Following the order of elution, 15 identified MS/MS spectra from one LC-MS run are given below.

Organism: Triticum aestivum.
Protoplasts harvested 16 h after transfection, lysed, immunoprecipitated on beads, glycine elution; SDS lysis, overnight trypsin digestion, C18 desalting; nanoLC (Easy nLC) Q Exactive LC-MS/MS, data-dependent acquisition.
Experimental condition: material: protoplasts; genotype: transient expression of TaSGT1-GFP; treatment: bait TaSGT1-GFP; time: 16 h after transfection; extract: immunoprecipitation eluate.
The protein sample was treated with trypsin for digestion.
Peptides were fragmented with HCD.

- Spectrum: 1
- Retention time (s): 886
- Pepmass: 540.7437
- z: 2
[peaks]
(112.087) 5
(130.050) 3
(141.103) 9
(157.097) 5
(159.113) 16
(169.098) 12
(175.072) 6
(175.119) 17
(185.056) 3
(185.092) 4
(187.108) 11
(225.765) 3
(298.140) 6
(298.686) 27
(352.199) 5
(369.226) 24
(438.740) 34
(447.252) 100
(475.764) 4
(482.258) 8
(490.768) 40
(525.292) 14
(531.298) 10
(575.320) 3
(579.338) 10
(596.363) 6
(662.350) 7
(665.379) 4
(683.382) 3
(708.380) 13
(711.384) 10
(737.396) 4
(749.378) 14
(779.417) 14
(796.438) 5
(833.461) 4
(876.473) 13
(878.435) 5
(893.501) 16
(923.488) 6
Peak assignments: 175.12 is y1+, 749.38 is y7+, 662.35 is y6+, 175.07 is a2+, 112.09 is imm. R-NH3, 878.44 is y8+, 575.32 is y5+, 185.06 is b2-H2O+
Candidate: DSESSGELTR (prob. 90%)
Calculated monoisotopic mass: 1079.4731 Da
Measured neutral mass: 1079.473 Da

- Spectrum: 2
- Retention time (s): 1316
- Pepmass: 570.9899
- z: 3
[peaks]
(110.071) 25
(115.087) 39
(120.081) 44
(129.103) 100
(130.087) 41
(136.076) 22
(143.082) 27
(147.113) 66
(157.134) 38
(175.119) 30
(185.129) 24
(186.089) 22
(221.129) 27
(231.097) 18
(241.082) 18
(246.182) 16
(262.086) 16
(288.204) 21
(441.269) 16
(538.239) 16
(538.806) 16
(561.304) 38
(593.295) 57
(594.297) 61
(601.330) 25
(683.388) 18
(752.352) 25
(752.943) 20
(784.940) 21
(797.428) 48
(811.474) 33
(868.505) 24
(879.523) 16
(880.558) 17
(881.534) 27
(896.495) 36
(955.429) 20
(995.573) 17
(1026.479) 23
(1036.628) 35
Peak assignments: 115.09 is a2+, 1036.63 is y9+, 811.47 is y7+, 175.12 is y1+, 143.08 is b2+, 601.33 is y5+, 784.94 is y14++, 288.20 is y2+
Candidate: AASGIM[+15.9949]KPKPISPELR (prob. 90%)
Calculated monoisotopic mass: 1709.9498 Da
Measured neutral mass: 1709.948 Da

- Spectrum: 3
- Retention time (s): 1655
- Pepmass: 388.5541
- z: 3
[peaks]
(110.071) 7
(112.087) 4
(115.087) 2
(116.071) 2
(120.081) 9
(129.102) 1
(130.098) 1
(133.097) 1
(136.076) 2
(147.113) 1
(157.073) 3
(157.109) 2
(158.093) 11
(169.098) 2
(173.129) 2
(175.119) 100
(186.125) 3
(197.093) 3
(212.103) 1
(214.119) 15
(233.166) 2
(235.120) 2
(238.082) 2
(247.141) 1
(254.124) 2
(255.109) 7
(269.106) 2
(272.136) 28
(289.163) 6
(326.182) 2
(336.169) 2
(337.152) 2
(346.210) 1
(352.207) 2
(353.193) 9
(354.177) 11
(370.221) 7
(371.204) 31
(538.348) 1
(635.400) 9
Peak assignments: 175.12 is y1+, 158.09 is y1-NH3+, 635.40 is y5+, 120.08 is imm. F, 110.07 is imm. H, 112.09 is imm. R-NH3, 269.11 is internal-MH, 233.17 is a2+, 235.12 is internal-HP, 157.11 is y1-H2O+, 538.35 is y4+
Candidate: LFMHPHIIR (prob. 90%)
Calculated monoisotopic mass: 1162.6434 Da
Measured neutral mass: 1162.640 Da

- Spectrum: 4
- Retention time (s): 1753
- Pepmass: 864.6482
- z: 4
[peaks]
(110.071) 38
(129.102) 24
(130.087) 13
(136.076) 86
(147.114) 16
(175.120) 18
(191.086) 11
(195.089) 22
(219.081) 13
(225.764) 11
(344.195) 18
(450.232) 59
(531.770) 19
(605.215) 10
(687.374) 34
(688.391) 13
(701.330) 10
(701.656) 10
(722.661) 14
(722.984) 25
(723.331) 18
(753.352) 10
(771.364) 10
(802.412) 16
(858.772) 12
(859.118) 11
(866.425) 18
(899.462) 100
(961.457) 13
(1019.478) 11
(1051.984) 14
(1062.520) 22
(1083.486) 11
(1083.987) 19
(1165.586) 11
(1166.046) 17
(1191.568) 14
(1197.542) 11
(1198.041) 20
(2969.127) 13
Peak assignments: 899.46 is y8+, 136.08 is imm. Y, 450.23 is y8++, 110.07 is imm. H, 687.37 is y6+, 129.10 is y1-H2O+, 195.09 is internal-GH, 1062.52 is y9+, 1198.04 is b20++ iso1, 531.77 is y9++, 1083.99 is b18++ iso1, 344.20 is y6++, 802.41 is y7+, 147.11 is y1+, 722.66 is b18+++, 1191.57 is y10+, 130.09 is y1-NH3+, 219.08 is b2+, 961.46 is y16++, 191.09 is a2+, 1197.54 is b20++, 1083.49 is b18++, 701.33 is y12-H2O++, 605.22 is b10++
Candidate: M[+15.9949]AYGHNEQDM[+15.9949]VLLHHEVEVEYPDGRPTEK (prob. 90%)
Calculated monoisotopic mass: 3454.5558 Da
Measured neutral mass: 3454.564 Da

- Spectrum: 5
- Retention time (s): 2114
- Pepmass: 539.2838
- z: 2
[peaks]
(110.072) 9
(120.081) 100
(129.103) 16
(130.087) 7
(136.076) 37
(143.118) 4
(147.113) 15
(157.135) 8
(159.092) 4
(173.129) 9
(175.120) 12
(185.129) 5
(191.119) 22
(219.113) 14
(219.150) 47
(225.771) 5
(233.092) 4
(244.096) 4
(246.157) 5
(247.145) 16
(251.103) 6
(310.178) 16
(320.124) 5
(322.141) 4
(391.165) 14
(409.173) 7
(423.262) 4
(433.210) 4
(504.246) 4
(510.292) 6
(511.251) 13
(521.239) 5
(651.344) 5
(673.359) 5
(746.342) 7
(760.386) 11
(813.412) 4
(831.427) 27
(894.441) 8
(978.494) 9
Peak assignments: 120.08 is imm. F, 219.15 is a2+, 136.08 is imm. Y, 831.43 is y7+, 191.12 is internal-FA-CO, 129.10 is y1-H2O+, 247.15 is b2+, 310.18 is y2+, 147.11 is y1+, 219.11 is internal-FA, 760.39 is y6+, 978.49 is y8+, 409.17 is internal-ASYS, 130.09 is y1-NH3+, 251.10 is internal-SY, 510.29 is y4+, 673.36 is y5+, 322.14 is internal-ASY, 233.09 is internal-SY-H2O, 813.41 is y7-H2O+, 423.26 is y3+
Candidate: VFASYSIYK (prob. 99%)
Calculated monoisotopic mass: 1076.5542 Da
Measured neutral mass: 1076.553 Da

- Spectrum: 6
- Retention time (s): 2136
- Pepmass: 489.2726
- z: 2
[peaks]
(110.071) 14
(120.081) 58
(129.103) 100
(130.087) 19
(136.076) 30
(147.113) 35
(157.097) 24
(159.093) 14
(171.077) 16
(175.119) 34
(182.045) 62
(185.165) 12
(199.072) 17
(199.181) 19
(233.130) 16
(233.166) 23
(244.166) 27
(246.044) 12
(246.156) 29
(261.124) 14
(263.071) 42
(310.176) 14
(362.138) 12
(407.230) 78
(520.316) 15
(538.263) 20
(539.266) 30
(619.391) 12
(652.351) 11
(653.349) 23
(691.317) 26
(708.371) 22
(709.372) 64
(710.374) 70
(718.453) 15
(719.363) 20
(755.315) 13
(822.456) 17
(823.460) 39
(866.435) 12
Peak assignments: 129.10 is a2+, 175.12 is y1+, 136.08 is imm. Y, 246.16 is y2+, 157.10 is b2+, 708.37 is y6+, 538.26 is y4+, 261.12 is y4-NH3++
Candidate: GVLGIYEAR (prob. 98%)
Calculated monoisotopic mass: 976.5342 Da
Measured neutral mass: 976.531 Da

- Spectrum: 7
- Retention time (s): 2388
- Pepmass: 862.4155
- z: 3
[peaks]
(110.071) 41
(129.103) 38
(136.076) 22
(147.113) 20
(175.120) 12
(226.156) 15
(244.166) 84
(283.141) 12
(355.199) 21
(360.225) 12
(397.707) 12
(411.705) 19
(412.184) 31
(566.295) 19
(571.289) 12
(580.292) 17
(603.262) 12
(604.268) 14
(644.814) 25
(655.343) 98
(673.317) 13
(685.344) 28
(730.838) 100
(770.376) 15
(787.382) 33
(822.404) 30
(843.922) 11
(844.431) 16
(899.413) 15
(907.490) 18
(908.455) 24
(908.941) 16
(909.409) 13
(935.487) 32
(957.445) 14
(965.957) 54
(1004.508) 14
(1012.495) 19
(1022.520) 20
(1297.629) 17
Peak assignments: 730.84 is b12++, 655.34 is y6+, 244.17 is y2+, 965.96 is b16++, 110.07 is imm. H, 129.10 is y1-H2O+, 787.38 is b13++, 935.49 is b7+, 412.18 is internal-PANE, 822.40 is b6+, 685.34 is b5+, 644.81 is b10++, 355.20 is y3-H2O+, 1022.52 is b8+, 147.11 is y1+, 1012.50 is y9+, 411.71 is b6++, 907.49 is a7+, 1297.63 is y12+, 580.29 is b9++, 844.43 is b14++ iso1, 226.16 is y2-H2O+, 899.41 is y8+, 770.38 is y7+, 957.45 is b16-NH3++, 1004.51 is b8-H2O+, 571.29 is b9-H2O++, 283.14 is internal-PAN, 843.92 is b14++
Candidate: DRNLWHLSHEGDILEDPANEPK (prob. 99%)
Calculated monoisotopic mass: 2584.2306 Da
Measured neutral mass: 2584.225 Da

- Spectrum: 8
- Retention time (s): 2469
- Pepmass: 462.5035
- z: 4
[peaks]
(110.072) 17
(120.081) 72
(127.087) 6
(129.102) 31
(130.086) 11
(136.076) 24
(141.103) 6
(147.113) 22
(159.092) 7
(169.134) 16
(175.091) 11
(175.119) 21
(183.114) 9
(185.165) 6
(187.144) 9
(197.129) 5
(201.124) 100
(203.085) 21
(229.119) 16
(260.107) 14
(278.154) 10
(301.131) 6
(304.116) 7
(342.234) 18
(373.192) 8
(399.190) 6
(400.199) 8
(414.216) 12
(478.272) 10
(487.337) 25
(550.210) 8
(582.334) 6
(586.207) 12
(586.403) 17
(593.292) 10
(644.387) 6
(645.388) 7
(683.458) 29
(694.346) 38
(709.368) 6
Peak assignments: 120.08 is imm. F, 683.46 is y6+, 487.34 is y4+, 136.08 is imm. Y, 175.12 is y1+, 342.23 is y6++, 110.07 is imm. H, 586.40 is y5+, 414.22 is b3+, 400.20 is internal-YHV
Candidate: IYHVFDNQFPVAIKR (prob. 90%)
Calculated monoisotopic mass: 1845.9890 Da
Measured neutral mass: 1845.985 Da

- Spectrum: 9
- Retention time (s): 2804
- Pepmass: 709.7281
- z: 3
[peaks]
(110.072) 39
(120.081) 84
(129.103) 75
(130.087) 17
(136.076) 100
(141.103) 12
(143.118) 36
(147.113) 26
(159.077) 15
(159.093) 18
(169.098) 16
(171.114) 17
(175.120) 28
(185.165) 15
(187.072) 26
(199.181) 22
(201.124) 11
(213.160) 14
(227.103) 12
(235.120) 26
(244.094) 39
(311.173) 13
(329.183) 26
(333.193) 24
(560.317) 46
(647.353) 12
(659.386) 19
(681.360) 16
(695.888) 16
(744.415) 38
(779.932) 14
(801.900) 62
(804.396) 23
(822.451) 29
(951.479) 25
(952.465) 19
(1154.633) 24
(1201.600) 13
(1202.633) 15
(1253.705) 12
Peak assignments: 129.10 is y1-H2O+, 244.09 is b3+, 110.07 is imm. H, 744.42 is y14++, 329.18 is internal-LGGT, 187.07 is b2+, 147.11 is y1+, 1154.63 is y11+, 333.19 is y2+, 159.09 is imm. W, 130.09 is y1-NH3+, 695.89 is y13++, 159.08 is a2+, 779.93 is y15++, 1253.71 is y12+, 647.35 is y6+
Candidate: GEGIVIAPHVSGHLLGGTVWK (prob. 99%)
Calculated monoisotopic mass: 2126.1637 Da
Measured neutral mass: 2126.162 Da

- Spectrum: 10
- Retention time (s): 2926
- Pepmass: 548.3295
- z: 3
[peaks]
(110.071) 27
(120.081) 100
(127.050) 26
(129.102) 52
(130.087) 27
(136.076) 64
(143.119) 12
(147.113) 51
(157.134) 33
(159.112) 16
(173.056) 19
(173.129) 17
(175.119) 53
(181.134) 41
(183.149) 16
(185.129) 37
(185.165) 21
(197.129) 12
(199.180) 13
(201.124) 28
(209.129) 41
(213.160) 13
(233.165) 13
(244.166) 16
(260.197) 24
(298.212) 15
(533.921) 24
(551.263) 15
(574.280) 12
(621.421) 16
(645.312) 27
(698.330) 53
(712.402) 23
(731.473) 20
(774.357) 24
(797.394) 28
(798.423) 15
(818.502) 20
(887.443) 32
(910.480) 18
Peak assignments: 129.10 is y1-H2O+, 147.11 is y1+, 130.09 is y1-NH3+, 260.20 is y2+, 712.40 is b6+, 818.50 is y8+, 731.47 is y7+
Candidate: KLVQENISSALSILK (prob. 90%)
Calculated monoisotopic mass: 1641.9665 Da
Measured neutral mass: 1641.967 Da

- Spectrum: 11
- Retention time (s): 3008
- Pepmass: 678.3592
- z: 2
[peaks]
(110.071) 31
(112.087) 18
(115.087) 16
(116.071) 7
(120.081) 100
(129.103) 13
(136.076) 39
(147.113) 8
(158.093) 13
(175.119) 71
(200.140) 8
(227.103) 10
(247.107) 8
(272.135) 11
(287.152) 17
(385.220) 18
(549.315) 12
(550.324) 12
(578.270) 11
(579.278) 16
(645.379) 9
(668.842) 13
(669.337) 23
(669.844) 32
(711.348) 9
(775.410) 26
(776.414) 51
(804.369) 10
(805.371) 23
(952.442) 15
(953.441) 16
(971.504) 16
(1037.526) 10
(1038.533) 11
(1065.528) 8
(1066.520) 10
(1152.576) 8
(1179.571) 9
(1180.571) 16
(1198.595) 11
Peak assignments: 120.08 is imm. F, 175.12 is y1+, 136.08 is imm. Y, 669.84 is precursor-NH3++, 112.09 is imm. R-NH3, 385.22 is b3+, 971.50 is y7+, 158.09 is y1-NH3+, 645.38 is b5+, 711.35 is y5+
Candidate: RLDFLPFYER (prob. 90%)
Calculated monoisotopic mass: 1354.7034 Da
Measured neutral mass: 1354.704 Da

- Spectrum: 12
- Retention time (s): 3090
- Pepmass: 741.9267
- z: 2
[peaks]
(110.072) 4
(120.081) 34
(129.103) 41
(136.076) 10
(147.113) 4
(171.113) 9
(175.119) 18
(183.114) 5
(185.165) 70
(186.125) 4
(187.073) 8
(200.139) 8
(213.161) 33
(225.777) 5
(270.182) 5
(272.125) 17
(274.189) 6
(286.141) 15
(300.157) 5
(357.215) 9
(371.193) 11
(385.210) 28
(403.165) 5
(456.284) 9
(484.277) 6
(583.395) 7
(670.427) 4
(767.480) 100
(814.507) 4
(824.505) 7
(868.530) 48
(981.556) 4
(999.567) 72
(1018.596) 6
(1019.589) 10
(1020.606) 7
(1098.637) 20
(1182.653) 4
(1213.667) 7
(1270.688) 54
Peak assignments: 767.48 is y7+, 999.57 is y9+, 185.17 is a2+, 1270.69 is y12+, 868.53 is y8+, 213.16 is b2+, 385.21 is b4+, 1098.64 is y10+, 175.12 is y1+, 272.13 is internal-GDV, 286.14 is internal-IGD, 357.22 is a4+, 456.28 is a5+, 171.11 is internal-IG, 583.40 is y5+, 1213.67 is y11+, 484.28 is b5+, 274.19 is y2+, 270.18 is b3+, 403.17 is internal-GDVM, 670.43 is y6+, 981.56 is y9-H2O+
Candidate: VIGDVMTPSPLVVR (prob. 90%)
Calculated monoisotopic mass: 1481.8276 Da
Measured neutral mass: 1481.839 Da

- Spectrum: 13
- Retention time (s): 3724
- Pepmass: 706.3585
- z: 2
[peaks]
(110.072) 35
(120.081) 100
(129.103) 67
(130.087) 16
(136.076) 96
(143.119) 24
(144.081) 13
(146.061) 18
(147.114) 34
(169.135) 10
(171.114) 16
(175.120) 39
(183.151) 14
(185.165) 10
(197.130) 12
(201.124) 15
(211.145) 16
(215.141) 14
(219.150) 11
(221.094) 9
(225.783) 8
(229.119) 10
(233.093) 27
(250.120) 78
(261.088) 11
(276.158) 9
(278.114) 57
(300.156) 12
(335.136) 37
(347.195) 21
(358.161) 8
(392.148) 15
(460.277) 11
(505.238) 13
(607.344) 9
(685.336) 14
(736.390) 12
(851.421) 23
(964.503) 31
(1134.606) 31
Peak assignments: 120.08 is imm. F, 136.08 is imm. Y, 250.12 is a2+, 129.10 is y1-H2O+, 278.11 is b2+, 335.14 is b3+, 147.11 is y1+, 1134.61 is y10+, 964.50 is y8+, 143.12 is internal-GL-CO, 851.42 is y7+, 347.20 is y3+, 171.11 is internal-GL, 130.09 is y1-NH3+, 392.15 is internal-DEF, 201.12 is internal-LD-CO, 736.39 is y6+, 261.09 is b2-NH3+, 460.28 is y4+, 229.12 is internal-LD, 276.16 is y2+, 607.34 is y5+, 221.09 is internal-YG, 358.16 is internal-LDE
Candidate: NYGLLDEFLAEK (prob. 99%)
Calculated monoisotopic mass: 1410.7031 Da
Measured neutral mass: 1410.702 Da

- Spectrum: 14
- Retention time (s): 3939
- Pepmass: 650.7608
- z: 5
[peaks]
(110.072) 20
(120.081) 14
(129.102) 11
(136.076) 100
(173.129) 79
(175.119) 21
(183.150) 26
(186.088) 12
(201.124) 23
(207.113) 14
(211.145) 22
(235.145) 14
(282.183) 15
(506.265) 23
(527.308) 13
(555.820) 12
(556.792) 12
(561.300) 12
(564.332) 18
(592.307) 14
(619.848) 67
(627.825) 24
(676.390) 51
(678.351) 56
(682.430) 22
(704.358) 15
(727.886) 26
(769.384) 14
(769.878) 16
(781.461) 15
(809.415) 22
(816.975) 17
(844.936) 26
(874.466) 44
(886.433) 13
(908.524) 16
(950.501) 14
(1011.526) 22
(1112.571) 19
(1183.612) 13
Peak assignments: 136.08 is imm. Y, 173.13 is internal-VT-CO, 619.85 is b11++, 678.35 is y13++, 676.39 is b12++, 874.47 is y8+, 727.89 is y14++, 844.94 is y16++, 183.15 is internal-LP-CO, 627.83 is y12++, 506.27 is y9++, 201.12 is internal-VT, 1011.53 is y9+, 809.42 is y15++, 211.15 is internal-LP, 175.12 is y1+, 110.07 is imm. H, 1112.57 is y10+, 816.98 is b15++, 282.18 is internal-PLA, 704.36 is y6+, 781.46 is b14++, 592.31 is y11++, 1183.61 is y11+, 527.31 is b9++, 556.79 is y10++, 186.09 is internal-NA, 555.82 is b10++
Candidate: KRVEILENAGQLPLAYVTAATHGLTEIADR (prob. 99%)
Calculated monoisotopic mass: 3248.7517 Da
Measured neutral mass: 3248.768 Da

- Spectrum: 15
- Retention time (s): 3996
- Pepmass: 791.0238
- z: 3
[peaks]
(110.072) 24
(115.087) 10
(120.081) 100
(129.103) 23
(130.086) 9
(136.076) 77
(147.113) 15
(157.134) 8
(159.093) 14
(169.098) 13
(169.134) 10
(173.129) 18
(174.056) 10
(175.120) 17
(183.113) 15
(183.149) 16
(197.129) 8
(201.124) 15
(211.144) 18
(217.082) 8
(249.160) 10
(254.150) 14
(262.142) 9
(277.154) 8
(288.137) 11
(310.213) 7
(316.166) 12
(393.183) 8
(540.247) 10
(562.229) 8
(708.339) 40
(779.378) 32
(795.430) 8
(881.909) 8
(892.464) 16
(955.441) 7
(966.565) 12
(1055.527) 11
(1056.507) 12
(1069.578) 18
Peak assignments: 120.08 is imm. F, 136.08 is imm. Y, 708.34 is y6+, 779.38 is y7+, 129.10 is y1-H2O+, 892.46 is y8+, 147.11 is y1+, 169.10 is internal-AP, 316.17 is internal-PAF, 1055.53 is y9+, 540.25 is y4+, 249.16 is internal-LY-CO, 262.14 is y2+, 130.09 is y1-NH3+, 277.15 is internal-LY, 393.18 is y3+
Candidate: KYDFDNTM[+15.9949]DGLYIAPAFMDK (prob. 90%)
Calculated monoisotopic mass: 2370.0548 Da
Measured neutral mass: 2370.050 Da